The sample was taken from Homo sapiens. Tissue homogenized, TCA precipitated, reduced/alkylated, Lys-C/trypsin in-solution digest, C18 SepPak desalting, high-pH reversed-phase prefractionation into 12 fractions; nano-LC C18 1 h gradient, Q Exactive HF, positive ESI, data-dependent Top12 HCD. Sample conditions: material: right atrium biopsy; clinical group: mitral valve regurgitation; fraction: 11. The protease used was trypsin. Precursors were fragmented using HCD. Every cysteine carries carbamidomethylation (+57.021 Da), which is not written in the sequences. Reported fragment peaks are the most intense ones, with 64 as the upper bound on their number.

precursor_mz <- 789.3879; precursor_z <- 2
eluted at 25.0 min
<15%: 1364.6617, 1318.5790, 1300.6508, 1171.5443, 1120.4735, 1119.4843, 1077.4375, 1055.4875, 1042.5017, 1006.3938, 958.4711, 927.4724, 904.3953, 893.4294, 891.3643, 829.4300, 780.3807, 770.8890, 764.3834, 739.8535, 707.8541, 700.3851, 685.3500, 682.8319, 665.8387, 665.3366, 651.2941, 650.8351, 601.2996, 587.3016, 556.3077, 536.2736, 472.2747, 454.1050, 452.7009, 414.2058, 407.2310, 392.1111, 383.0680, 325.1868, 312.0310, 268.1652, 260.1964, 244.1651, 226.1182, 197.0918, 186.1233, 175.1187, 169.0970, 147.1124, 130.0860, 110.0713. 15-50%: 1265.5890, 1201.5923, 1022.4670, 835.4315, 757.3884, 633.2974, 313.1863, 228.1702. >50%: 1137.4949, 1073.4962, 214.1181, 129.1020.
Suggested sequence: VNVKN[+0.9840]EEIDEM[+15.9949]IK, almost certain
Calculated mass: 1576.7654 Da
Precursor mass error: -2.7 ppm
Cleavages seen: 12 of 12
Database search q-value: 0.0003
Source protein: Myosin regulatory light chain 2, ventricular/cardiac muscle isoform (MYL2, P10916)
Protein positions: 59-71
Species: Homo sapiens
Measured neutral mass: 1576.761 Da
Residues the ladder does not order: none
Peak identities: 214.1181: b2; 1137.4949: y9; 129.1020: y1-H2O; 1073.4962: y9-CH4SO; 757.3884: precursor-CH4SO²⁺; 633.2974: y10²⁺; 1265.5890: y10; 1022.4670: y8; 228.1702: internal-VK; 313.1863: b3; 1201.5923: y10-CH4SO; 147.1124: y1; 536.2736: y4; 958.4711: y8-CH4SO; 893.4294: y7; 682.8319: y11²⁺; 556.3077: b5; 186.1233: a2; 197.0918: b2-NH3; 601.2996: y10-CH4SO²⁺; 651.2941: y5; 130.0860: y1-NH3; 739.8535: y12²⁺; 260.1964: y2; 1042.5017: b9; 407.2310: y3; 472.2747: y4-CH4SO; 829.4300: y7-CH4SO; 764.3834: y6; 1119.4843: y9-H2O; 707.8541: y12-CH4SO²⁺; 1120.4735: y9-NH3; 650.8351: y11-CH4SO²⁺; 685.3500: b6; 587.3016: y5-CH4SO; 780.3807: precursor-H2O²⁺; 1364.6617: y11; 392.1111: internal-DEM[+15.9949]; 1171.5443: b10; 1318.5790: b11; 700.3851: y6-CH4SO; 1300.6508: y11-CH4SO; 927.4724: b8